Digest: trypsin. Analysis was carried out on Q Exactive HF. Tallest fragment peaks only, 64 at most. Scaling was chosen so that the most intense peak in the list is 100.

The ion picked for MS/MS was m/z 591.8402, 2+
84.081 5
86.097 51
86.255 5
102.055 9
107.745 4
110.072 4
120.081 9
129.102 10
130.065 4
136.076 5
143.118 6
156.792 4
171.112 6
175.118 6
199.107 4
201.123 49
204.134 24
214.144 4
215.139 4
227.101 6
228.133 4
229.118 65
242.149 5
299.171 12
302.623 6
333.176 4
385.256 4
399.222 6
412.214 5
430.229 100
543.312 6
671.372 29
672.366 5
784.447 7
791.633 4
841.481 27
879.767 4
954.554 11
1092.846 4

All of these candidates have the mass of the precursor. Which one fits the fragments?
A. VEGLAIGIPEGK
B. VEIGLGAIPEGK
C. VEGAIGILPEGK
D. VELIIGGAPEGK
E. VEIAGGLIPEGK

Choice B (VEIGLGAIPEGK).

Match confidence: very high, 99%
Identified fragments:
| m/z | ion |
|---|---|
| 430.229 | y4 |
| 229.118 | b2 |
| 86.097 | immonium L/I |
| 201.123 | a2 |
| 671.372 | y7 |
| 841.481 | y9 |
| 204.134 | y2 |
| 299.171 | internal GLGA |
| 954.554 | y10 |
| 129.102 | y1-18 |
| 102.055 | immonium E |
| 784.447 | y8 |
| 543.312 | y5 |
| 399.222 | b4 |
| 227.101 | internal PE |
| 143.118 | internal IG-28 |
| 171.112 | internal IG |
| 412.214 | y4-18 |
| 84.081 | immonium K-17 |
| 242.149 | internal LGA |
| 228.133 | internal GLG |
| 199.107 | internal PE-28 |
| 333.176 | y3 |